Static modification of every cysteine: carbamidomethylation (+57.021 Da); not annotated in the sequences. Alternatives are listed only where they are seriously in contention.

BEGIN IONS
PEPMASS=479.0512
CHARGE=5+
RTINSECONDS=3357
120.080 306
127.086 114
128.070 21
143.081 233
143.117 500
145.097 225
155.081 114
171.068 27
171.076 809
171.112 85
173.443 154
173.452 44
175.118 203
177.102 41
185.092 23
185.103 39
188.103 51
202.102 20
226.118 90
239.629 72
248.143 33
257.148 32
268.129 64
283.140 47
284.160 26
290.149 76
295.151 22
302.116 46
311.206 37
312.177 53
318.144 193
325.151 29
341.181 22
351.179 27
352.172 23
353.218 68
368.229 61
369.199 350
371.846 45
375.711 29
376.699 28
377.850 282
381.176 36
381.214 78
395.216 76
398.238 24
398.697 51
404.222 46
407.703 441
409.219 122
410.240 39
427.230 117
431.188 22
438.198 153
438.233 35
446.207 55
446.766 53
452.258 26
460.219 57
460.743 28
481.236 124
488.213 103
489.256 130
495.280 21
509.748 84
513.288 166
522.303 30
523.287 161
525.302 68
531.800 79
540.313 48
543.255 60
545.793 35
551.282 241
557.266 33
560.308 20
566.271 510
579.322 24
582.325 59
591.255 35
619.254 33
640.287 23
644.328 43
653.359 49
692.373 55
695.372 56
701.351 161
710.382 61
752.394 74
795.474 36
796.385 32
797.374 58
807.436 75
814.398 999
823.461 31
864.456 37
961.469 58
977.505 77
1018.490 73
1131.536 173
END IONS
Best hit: GLP[Oxidation]GPP[Oxidation]GIKGP[Oxidation]AGIP[Oxidation]GFP[Oxidation]GM[Oxidation]KGHR
Estimated probability: 0.70
Peak annotations:
120.080 imm. F
127.086 int. GP-CO
143.081 int. P[Oxidation]G-CO
143.117 a2
155.081 int. GP
171.076 int. P[Oxidation]G
171.112 b2
175.118 y1
185.092 int. P[Oxidation]A
185.103 y3++
268.129 int. P[Oxidation]GP
284.160 b3
295.151 y2-NH3
312.177 y2
318.144 int. P[Oxidation]GF
325.151 int. GPP[Oxidation]G
341.181 b4
351.179 y6++
352.172 y3-NH3
369.199 y3
377.850 y10+++
381.176 int. P[Oxidation]GPP[Oxidation]
381.214 int. LP[Oxidation]GP
407.703 y7++
410.240 a5
438.198 int. P[Oxidation]GPP[Oxidation]G
438.233 b5
446.207 int. P[Oxidation]GM[Oxidation]K
481.236 y8++
488.213 int. P[Oxidation]GFP[Oxidation]G
509.748 y9++
523.287 a6
545.793 b12++
551.282 b6
566.271 y10++
582.325 int. P[Oxidation]GIKGP[Oxidation]
640.287 int. P[Oxidation]GM[Oxidation]KGH
644.328 y5
701.351 y6
797.374 y7-NH3
814.398 y7
961.469 y8
977.505 y19++
1018.490 y9
1131.536 y10

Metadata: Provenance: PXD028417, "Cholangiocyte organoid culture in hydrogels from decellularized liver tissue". The biological source of the sample is Homo sapiens. The digest was prepared with trypsin. Run on Orbitrap Fusion, fragmented with HCD.